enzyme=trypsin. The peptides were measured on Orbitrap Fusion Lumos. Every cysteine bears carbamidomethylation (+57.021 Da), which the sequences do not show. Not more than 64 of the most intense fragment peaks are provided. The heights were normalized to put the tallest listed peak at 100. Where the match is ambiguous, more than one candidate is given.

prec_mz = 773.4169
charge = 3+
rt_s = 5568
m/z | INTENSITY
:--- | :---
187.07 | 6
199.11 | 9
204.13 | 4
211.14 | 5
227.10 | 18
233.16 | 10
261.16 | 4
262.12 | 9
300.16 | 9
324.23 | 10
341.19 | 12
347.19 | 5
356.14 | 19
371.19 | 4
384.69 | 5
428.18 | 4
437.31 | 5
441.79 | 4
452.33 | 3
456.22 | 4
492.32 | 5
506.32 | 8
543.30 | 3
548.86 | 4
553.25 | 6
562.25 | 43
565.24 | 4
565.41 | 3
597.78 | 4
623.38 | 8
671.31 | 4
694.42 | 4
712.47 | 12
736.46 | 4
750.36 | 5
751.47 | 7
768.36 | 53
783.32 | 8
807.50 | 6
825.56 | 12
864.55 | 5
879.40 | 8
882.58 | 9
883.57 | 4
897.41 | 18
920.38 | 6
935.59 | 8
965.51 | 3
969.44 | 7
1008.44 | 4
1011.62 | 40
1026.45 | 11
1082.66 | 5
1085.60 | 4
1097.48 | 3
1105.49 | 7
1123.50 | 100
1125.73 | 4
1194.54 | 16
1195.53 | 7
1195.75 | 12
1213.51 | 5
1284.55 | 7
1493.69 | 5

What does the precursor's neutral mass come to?
By the relation M = (m/z − 1.00728) × 3, M is 2317.229 Da.

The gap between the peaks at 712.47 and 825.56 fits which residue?
Spacing 113.09 -> leucine or isoleucine (L/I), residue mass 113.08.

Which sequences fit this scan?
FLKPLLIGELAPEEPSQDHGK
ID confidence: near certain, 99%
Alternatives: none

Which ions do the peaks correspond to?
204.13 = y2 +GK, 341.19 = y3 +H, 456.22 = y4 +D, 671.31 = y6 +SQ, 768.36 = y7 +P, 384.69 = y7++, 897.41 = y8 +E, 1026.45 = y9 +E, 1123.50 = y10 +P, 562.25 = y10++, 1194.54 = y11 +A, 597.78 = y11++, 1493.69 = y14 +GEL, 965.51 = y18++, 261.16 = b2 +FL, 712.47 = b6, 825.56 = b7 +I, 882.58 = b8 +G, 441.79 = b8++, 1011.62 = b9 +E, 506.32 = b9++, 1195.75 = b11 +LA, 750.36 = y7-H2O, 879.40 = y8-H2O, 1008.44 = y9-H2O, 1105.49 = y10-H2O, 553.25 = y10-H2O++, 233.16 = a2, 187.07 = int. GE, 199.11 = int. PE-CO, 211.14 = int. PL, 227.10 = int. PE, 300.16 = int. IGE, 324.23 = int. PLL, 356.14 = int. PEE, 371.19 = int. GELA, 428.18 = int. PSQD, 437.31 = int. PLLI, 452.33 = int. LKPL, 565.24 = int. PSQDH, 623.38 = int. PLLIGE

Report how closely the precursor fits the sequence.
m/z calculated: 773.4179. Resulting error: -1.3 ppm.

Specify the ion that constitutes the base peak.
m/z 1123.50 is labelled y10, which refers to the last 10 residues (PEEPSQDHGK), charge 1+.

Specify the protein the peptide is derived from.
Acyl-CoA 6-desaturase (FADS2, O95864), residues 85 to 105.